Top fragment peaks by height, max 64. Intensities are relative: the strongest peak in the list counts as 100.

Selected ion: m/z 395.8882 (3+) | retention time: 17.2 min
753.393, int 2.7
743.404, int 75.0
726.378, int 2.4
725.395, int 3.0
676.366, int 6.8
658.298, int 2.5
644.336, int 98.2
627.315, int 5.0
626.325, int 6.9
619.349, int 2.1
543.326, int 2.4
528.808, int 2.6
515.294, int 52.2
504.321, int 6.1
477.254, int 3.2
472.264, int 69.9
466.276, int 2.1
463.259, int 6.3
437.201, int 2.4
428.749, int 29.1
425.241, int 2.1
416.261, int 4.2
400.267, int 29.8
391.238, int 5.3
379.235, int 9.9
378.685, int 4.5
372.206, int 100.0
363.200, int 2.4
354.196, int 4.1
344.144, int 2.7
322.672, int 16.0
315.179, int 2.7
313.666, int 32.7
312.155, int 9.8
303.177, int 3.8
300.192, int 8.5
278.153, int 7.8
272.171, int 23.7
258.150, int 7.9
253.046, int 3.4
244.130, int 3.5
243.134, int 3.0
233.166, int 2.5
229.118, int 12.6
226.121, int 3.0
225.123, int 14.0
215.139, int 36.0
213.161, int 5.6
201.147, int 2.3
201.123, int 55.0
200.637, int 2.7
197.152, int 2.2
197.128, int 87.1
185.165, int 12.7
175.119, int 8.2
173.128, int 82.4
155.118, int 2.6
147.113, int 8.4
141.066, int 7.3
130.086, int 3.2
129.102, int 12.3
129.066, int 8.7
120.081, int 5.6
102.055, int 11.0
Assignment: ELSLVEDKPR
Confidence: confident
Mods: none
Molecular formula: C51H88N14O18
Error: +2.2 ppm
Taxon: Akkermansia muciniphila
Fragment assignments:
a1 102.055
int(LS-CO) 173.128
y1 175.119
int(LV-CO) 185.165
y3 2+ 200.637
int(LS) 201.123
int(LV) 213.161
a2 215.139
b2-H2O 225.123
int(VE) 229.118
b2 243.134
int(DK) 244.130
y4 2+ 258.150
y2 272.171
int(SLV) 300.192
b3-H2O 312.155
y5-H2O 2+ 313.666
y8 3+ 315.179
y5 2+ 322.672
int(VED) 344.144
y6-H2O 2+ 363.200
y6 2+ 372.206
y3 400.267
b4-H2O 425.241
y7 2+ 428.749
y8-H2O 2+ 463.259
y8 2+ 472.264
y4 515.294
y9 2+ 528.808
y5-H2O 626.325
y5-NH3 627.315
y5 644.336
y6-H2O 725.395
y6-NH3 726.378
y6 743.404

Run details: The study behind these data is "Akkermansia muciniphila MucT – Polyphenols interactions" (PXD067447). The origin of the sample is Akkermansia muciniphila ATCC BAA-835. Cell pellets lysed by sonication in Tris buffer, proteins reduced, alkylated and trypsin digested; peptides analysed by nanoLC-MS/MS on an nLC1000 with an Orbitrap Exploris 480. Experimental condition: strain: MucT (ATCC BAA-835); material: cells; medium: basal medium; treatment: vehicle control; time: 12 h. The peptides result from digestion with trypsin. The measurements used Orbitrap Exploris 480 as the mass spectrometer and HCD for fragmentation.